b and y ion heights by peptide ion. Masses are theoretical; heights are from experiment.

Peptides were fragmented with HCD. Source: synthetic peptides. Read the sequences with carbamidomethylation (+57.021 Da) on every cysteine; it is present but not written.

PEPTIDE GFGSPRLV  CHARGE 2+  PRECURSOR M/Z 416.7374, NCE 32
- 628.378 | 1000 "y6"
- 571.356 | 100 "y5"
- 484.324 | 350 "y4"
- 387.271 | 10 "y3"
- 358.198 | 20 "b7++"
- 262.119 | 50 "b3"
- 242.666 | 20 "y4++"
- 205.097 | 160 "b2"
- 118.086 | 10 "y1"

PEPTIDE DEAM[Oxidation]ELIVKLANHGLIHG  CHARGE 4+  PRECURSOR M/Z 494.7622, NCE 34
- 1158.674 | 20 "y11"
- 931.511 | 120 "y9"
- 830.964 | 30 "y15++"
- 818.427 | 130 "y8"
- 757.446 | 360 "y14++"
- 747.390 | 90 "y7"
- 705.276 | 20 "b6"
- 692.925 | 300 "y13++"
- 636.383 | 490 "y12++"
- 633.347 | 120 "y6"
- 592.192 | 40 "b5"
- 579.841 | 560 "y11++"
- 577.991 | 290 "y16+++"
- 554.312 | 340 "y15+++"
- 530.307 | 510 "y10++"
- 505.300 | 150 "y14+++"
- 496.288 | 340 "y5"
- 466.259 | 330 "y9++"
- 463.149 | 30 "b4"
- 462.286 | 110 "y13+++"
- 439.266 | 50 "y4"
- 424.591 | 70 "y12+++"
- 409.717 | 120 "y8++"
- 386.896 | 50 "y11+++"
- 374.198 | 70 "y7++"
- 353.873 | 50 "y10+++"
- 317.177 | 170 "y6++"
- 316.114 | 110 "b3"
- 245.077 | 1000 "b2"
- 213.098 | 830 "y2"

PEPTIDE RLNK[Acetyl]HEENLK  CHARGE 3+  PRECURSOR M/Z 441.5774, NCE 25
- 769.384 | 50 "y6"
- 632.325 | 420 "y5"
- 588.810 | 460 "b9++"
- 554.341 | 160 "b4"
- 532.268 | 1000 "b8++"
- 503.282 | 140 "y4"
- 475.246 | 190 "b7++"
- 470.248 | 30 "y7++"
- 410.725 | 280 "b6++"
- 385.196 | 110 "y6++"
- 384.235 | 30 "b3"
- 346.204 | 260 "b5++"
- 147.113 | 240 "y1"

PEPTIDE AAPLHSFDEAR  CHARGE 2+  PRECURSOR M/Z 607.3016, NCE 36
- 1071.522 | 150 "y9"
- 974.469 | 200 "y8"
- 861.385 | 670 "y7"
- 724.326 | 1000 "y6"
- 637.294 | 250 "y5"
- 571.783 | 60 "y10++"
- 536.265 | 260 "y9++"
- 490.226 | 60 "y4"
- 487.738 | 80 "y8++"
- 431.196 | 780 "y7++"
- 375.199 | 260 "y3"
- 246.156 | 370 "y2"
- 240.134 | 160 "b3"
- 175.119 | 140 "y1"
- 143.081 | 50 "b2"

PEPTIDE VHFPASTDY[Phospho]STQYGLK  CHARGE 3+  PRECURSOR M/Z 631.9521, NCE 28
- 1154.477 | 310 "y9"
- 1039.450 | 500 "y8"
- 855.400 | 400 "b8"
- 829.361 | 90 "y14++"
- 796.420 | 950 "y7"
- 755.827 | 30 "y13++"
- 740.373 | 110 "b7"
- 709.388 | 590 "y6"
- 639.325 | 220 "b6"
- 628.266 | 230 "y10++"
- 608.340 | 300 "y5"
- 577.742 | 200 "y9++"
- 552.293 | 800 "b5"
- 549.718 | 30 "b9++"
- 480.282 | 670 "y4"
- 384.203 | 1000 "b3"
- 355.198 | 30 "y6++"
- 317.218 | 430 "y3"
- 260.197 | 150 "y2"
- 237.135 | 630 "b2"
- 147.113 | 370 "y1"

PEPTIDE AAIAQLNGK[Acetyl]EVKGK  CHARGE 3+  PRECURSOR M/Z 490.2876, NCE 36
- 1014.594 | 830 "y9"
- 901.510 | 1000 "y8"
- 787.467 | 600 "y7"
- 730.446 | 130 "y6"
- 607.349 | 490 "y11++"
- 571.830 | 80 "y10++"
- 560.340 | 320 "y5"
- 507.801 | 200 "y9++"
- 451.259 | 200 "y8++"
- 431.298 | 350 "y4"
- 332.229 | 590 "y3"
- 327.203 | 70 "b4"
- 256.166 | 370 "b3"
- 204.134 | 780 "y2"
- 147.113 | 250 "y1"
- 143.081 | 460 "b2"

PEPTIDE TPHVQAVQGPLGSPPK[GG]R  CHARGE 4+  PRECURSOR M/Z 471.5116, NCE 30
- 1022.574 | 30 "y9"
- 965.553 | 60 "y8"
- 918.479 | 160 "b9"
- 868.500 | 160 "y7"
- 861.458 | 30 "b8"
- 755.416 | 700 "y6"
- 733.399 | 210 "b7"
- 698.394 | 230 "y5"
- 634.331 | 730 "b6"
- 611.362 | 1000 "y4"
- 575.820 | 40 "y10++"
- 563.294 | 160 "b5"
- 514.310 | 500 "y3"
- 511.791 | 80 "y9++"
- 508.270 | 50 "b10++"
- 483.280 | 170 "y8++"
- 459.743 | 160 "b9++"
- 435.235 | 100 "b4"
- 434.754 | 40 "y7++"
- 431.233 | 60 "b8++"
- 417.257 | 30 "y2"
- 367.203 | 80 "b7++"
- 341.530 | 30 "y9+++"
- 336.167 | 60 "b3"
- 317.669 | 100 "b6++"
- 306.185 | 540 "y4++"
- 282.150 | 100 "b5++"
- 199.108 | 30 "b2"
- 175.119 | 110 "y1"

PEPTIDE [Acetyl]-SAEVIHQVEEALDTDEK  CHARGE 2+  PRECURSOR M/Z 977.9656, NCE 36
- 1679.776 | 20 "b15"
- 1526.733 | 40 "y13"
- 1463.701 | 30 "b13"
- 1413.649 | 150 "y12"
- 1348.674 | 20 "b12"
- 1276.590 | 90 "y11"
- 1235.590 | 100 "b11"
- 1164.553 | 110 "b10"
- 1148.532 | 160 "y10"
- 1049.463 | 110 "y9"
- 1035.510 | 120 "b9"
- 920.421 | 60 "y8"
- 906.468 | 150 "b8"
- 813.404 | 20 "y14++"
- 807.400 | 310 "b7"
- 791.378 | 110 "y7"
- 763.870 | 20 "y13++"
- 720.341 | 100 "y6"
- 707.328 | 150 "y12++"
- 679.341 | 190 "b6"
- 607.257 | 170 "y5"
- 542.282 | 150 "b5"
- 518.259 | 30 "b9++"
- 492.230 | 270 "y4"
- 429.198 | 720 "b4"
- 391.182 | 130 "y3"
- 330.130 | 1000 "b3"
- 276.155 | 260 "y2"
- 201.087 | 300 "b2"
- 147.113 | 150 "y1"